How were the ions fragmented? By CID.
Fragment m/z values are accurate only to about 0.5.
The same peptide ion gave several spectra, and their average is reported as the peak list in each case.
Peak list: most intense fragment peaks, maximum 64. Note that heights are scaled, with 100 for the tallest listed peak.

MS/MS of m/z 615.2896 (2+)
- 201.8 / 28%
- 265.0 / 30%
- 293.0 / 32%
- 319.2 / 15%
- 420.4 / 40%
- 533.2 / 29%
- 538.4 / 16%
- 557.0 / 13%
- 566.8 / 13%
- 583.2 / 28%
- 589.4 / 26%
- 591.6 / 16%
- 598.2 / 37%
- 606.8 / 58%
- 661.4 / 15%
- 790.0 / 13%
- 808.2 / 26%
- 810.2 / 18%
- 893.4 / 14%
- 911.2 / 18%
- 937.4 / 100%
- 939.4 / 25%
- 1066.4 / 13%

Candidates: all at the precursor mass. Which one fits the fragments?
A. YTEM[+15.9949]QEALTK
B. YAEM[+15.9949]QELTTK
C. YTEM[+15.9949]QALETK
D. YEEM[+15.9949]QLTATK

D: YEEM[+15.9949]QLTATK.

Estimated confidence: 0.99
Fragment matches:
- 265.0: a2+
- 293.0: b2+
- 319.2: y3+
- 420.4: y4+
- 533.2: y5+
- 661.4: y6+
- 808.2: y7+
- 810.2: b6+
- 893.4: b7-H2O+
- 911.2: b7+
- 937.4: y8+
- 1066.4: y9+